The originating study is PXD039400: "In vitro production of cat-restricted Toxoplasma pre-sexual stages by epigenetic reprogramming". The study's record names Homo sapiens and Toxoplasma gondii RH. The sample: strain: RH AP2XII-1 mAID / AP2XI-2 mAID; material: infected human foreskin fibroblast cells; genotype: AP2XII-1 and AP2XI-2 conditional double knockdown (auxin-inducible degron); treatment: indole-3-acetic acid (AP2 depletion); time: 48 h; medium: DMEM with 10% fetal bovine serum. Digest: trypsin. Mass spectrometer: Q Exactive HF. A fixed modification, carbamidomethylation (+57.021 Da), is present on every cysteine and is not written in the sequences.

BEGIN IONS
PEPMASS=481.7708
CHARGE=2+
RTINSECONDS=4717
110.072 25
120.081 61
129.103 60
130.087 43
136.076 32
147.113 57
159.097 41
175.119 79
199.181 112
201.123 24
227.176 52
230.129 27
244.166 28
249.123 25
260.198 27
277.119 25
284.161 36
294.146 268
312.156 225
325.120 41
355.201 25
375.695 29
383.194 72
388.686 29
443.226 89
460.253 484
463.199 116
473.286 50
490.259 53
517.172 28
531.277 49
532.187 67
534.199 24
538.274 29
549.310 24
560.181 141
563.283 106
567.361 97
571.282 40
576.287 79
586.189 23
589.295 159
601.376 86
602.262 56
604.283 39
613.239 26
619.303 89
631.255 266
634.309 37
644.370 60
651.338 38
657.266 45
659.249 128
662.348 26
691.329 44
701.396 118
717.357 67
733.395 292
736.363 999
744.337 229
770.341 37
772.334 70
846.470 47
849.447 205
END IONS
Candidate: LLFEPSTR, 0.99
Modified residues: none | Chemical formula: C44H71N11O13 | Calculated monoisotopic mass: 961.5233 Da | Share of listed intensity explained: 37% | Cleavages seen: 5 of 7 | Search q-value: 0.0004 | Protein: carbonic anhydrase (BN1205_074410, B9QB84) | Species: Toxoplasma gondii | Precursor neutral mass: 961.527 Da | Stretches of unproven order: P5-T7
Marked peaks: {"F immonium": 120.081, "y1": 175.119, "a2": 199.181, "b2": 227.176, "y4-17": 443.226, "y4": 460.253, "y5-18": 571.282, "y5": 589.295, "y6": 736.363, "y7": 849.447}